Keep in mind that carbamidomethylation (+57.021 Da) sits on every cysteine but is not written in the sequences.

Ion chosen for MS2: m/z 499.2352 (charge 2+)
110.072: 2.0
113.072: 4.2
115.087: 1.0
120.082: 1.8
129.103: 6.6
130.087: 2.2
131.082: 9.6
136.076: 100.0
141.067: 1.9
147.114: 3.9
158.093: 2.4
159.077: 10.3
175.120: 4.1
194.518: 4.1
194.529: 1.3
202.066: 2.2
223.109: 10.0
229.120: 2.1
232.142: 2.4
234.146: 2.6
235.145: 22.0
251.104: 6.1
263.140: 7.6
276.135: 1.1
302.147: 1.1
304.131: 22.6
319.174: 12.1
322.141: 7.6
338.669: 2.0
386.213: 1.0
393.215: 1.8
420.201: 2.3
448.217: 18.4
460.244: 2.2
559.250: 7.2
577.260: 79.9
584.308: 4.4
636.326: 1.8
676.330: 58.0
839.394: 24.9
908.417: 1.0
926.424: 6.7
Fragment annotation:
y1 175.120
y2 232.142
y3 319.174
y4 448.217
y5 577.260
y6 676.330
y6(2+) 338.669
y7 839.394
y7(2+) 420.201
y8 926.424
b2 159.077
b3 322.141
y1-17 158.093
y3-17 302.147
y5-18 559.250
y8-18 908.417
b2-18 141.067
b3-18 304.131
a2 131.082
int(SY-28) 223.109
int(VE) 229.120
int(YV-28) 235.145
int(SY) 251.104
int(YV) 263.140
imm Y 136.076
Proposed peptides:
* ASYVEQ(deam)SGR [99%]
Chemical formula: C41H64N12O17; Calculated monoisotopic mass: 996.4512 Da; Precursor error: +4.6 ppm; Share of listed intensity explained: 91%; Cleavages seen: 8 of 8; From protein: Repetin (RPTN, Q6XPR3); Position in protein: 607-615; Protein's organism: Homo sapiens; Stretches of unproven order: none

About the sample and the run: Sample organism: Homo sapiens. Conditions of this sample: material: saliva; clinical group: healthy. The proteins were cleaved with trypsin. Fragmentation was carried out by HCD.